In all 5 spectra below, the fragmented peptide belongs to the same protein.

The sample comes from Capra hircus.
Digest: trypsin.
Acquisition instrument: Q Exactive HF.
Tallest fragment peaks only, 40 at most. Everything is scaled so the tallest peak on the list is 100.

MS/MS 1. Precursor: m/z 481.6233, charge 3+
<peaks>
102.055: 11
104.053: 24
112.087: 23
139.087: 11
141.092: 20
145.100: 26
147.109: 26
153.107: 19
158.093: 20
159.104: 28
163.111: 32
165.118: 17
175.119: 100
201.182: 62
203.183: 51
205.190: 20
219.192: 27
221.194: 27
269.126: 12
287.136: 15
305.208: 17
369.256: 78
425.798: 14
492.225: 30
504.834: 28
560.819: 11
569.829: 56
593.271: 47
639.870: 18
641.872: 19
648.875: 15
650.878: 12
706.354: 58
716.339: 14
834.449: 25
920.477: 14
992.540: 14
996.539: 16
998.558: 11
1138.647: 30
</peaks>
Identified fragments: 102.06 imm(E) | 104.05 imm(M) | 112.09 imm(R-NH3) | 158.09 y1-NH3 | 175.12 y1 | 287.14 y2-NH3 | 369.26 b1^2+ | 425.80 b2^2+ | 492.23 y4 | 504.83 b4^2+ | 593.27 y5 | 706.35 y6
First choice: [iTRAQ8plex]-K[iTRAQ8plex]LTGMER (confidence 99%)

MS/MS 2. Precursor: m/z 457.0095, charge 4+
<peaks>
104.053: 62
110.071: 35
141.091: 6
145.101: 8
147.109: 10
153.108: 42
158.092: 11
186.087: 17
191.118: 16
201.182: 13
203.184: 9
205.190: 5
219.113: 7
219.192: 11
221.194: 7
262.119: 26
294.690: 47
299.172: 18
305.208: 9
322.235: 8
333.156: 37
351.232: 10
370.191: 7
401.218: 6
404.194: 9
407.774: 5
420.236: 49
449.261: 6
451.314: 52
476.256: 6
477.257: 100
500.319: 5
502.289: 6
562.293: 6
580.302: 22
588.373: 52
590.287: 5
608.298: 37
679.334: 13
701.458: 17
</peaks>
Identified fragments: 104.05 imm(M) | 110.07 imm(H) | 158.09 NA-CO internal | 186.09 NA internal | 191.12 AF-CO internal | 219.11 AF internal | 262.12 FN internal | 294.69 y2^2+ | 299.17 NAL internal | 333.16 AFN internal | 351.23 y3^2+ | 404.19 AFNA internal | 407.77 y4^2+ | 420.24 b1 | 449.26 a2 | 451.31 y1 | 477.26 b2 | 580.30 a3 | 588.37 y2 | 590.29 b3-H2O | 608.30 b3 | 679.33 b4 | 701.46 y3
First choice: [iTRAQ8plex]-DGMAFNALIHK[iTRAQ8plex] (confidence 99%)

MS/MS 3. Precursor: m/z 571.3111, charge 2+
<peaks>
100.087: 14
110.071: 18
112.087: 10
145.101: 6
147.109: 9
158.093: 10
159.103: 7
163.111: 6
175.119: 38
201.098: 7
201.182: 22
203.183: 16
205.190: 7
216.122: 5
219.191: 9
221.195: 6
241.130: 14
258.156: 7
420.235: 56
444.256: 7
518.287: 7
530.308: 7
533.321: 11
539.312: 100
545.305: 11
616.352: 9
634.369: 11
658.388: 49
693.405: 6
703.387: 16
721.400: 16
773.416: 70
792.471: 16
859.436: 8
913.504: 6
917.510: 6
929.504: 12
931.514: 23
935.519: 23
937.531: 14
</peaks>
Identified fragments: 112.09 imm(R-NH3) | 158.09 y1-NH3 | 175.12 y1 | 258.16 y2-CH4SO | 420.24 b1 | 444.26 y4-CH4SO | 533.32 b2 | 539.31 prec-CH4SO^2+ | 545.31 y5-CH4SO | 616.35 b3-H2O | 634.37 b3 | 658.39 y6-CH4SO | 693.41 a4 | 703.39 b4-H2O | 721.40 b4
First choice: [iTRAQ8plex]-DLTSVM[Oxidation]R (confidence 98%)

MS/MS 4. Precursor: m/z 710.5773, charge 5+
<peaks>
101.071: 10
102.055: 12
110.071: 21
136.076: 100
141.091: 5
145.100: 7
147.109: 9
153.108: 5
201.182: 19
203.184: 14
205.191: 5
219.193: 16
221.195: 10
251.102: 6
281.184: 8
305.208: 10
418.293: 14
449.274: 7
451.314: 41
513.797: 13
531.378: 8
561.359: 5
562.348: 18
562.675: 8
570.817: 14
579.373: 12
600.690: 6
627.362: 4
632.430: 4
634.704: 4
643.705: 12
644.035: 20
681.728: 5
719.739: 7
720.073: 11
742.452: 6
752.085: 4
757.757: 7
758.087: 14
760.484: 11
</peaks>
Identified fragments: 101.07 imm(Q) | 102.06 imm(E) | 110.07 imm(H) | 136.08 imm(Y) | 418.29 b1 | 449.27 b5^2+ | 451.31 y1 | 513.80 b6^2+ | 531.38 b2 | 562.35 y2-NH3 | 562.68 b9^3+ | 570.82 b7^2+ | 579.37 y2 | 600.69 b10^3+ | 627.36 b8^2+ | 632.43 b3 | 643.71 b11^3+ | 644.04 b11^3+ M+1 | 719.74 b13^3+ | 720.07 b13^3+ M+1 | 757.76 b14^3+ | 758.09 b14^3+ M+1 | 760.48 b4
First choice: [iTRAQ8plex]-LLTQHENIK[iTRAQ8plex]NEIDNYEEDYQK[iTRAQ8plex] (confidence 99%)

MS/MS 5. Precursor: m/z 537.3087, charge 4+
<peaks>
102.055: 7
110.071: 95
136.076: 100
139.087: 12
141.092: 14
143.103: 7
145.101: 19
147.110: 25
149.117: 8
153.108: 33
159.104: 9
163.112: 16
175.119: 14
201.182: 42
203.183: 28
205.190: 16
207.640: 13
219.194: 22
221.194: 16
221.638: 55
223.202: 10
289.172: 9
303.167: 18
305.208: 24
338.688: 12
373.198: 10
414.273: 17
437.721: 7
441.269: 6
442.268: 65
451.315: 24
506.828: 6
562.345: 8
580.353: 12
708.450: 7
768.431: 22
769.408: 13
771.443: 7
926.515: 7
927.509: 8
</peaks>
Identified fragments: 102.06 imm(E) | 110.07 imm(H) | 136.08 imm(Y) | 221.64 b1^2+ | 303.17 b2^2+ | 305.21 intact tag | 338.69 b3^2+ | 373.20 b4-H2O^2+ | 414.27 a1 | 437.72 b5-H2O^2+ | 442.27 b1 | 451.32 y1 | 506.83 y3^2+ | 562.35 y2-H2O | 580.35 y2 | 771.44 y8^2+
First choice: [iTRAQ8plex]-HYASEEIK[iTRAQ8plex]EK[iTRAQ8plex] (confidence 99%)

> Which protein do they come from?
Spectrin beta chain (SPTBN1, A0A8C2XT25).